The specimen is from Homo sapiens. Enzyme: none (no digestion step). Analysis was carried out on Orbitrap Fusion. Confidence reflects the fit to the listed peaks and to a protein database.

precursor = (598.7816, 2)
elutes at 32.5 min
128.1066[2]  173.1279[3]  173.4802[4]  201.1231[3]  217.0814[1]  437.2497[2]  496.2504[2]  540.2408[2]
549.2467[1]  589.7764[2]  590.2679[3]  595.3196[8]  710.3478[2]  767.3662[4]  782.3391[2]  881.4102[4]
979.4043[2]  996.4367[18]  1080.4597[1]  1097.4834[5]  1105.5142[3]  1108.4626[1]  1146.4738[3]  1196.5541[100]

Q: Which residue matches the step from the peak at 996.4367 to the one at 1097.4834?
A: The gap amounts to 101.0467; the matching residue is threonine (T) at residue mass 101.0477.

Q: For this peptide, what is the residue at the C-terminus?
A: That is valine (V).

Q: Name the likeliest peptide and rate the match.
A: VTDNGDGTYRV
Confidence in the match: confident, 99%

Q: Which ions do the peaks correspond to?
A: 173.1279: a2 | 201.1231: b2 | 437.2497: y3 | 540.2408: b10(2+) | 549.2467: y10(2+) | 589.7764: prec-18(2+) | 590.2679: prec-17(2+) | 595.3196: y5 | 710.3478: y6 | 767.3662: y7 | 881.4102: y8 | 979.4043: y9-17 | 996.4367: y9 | 1080.4597: y10-17 | 1097.4834: y10 | 1196.5541: prec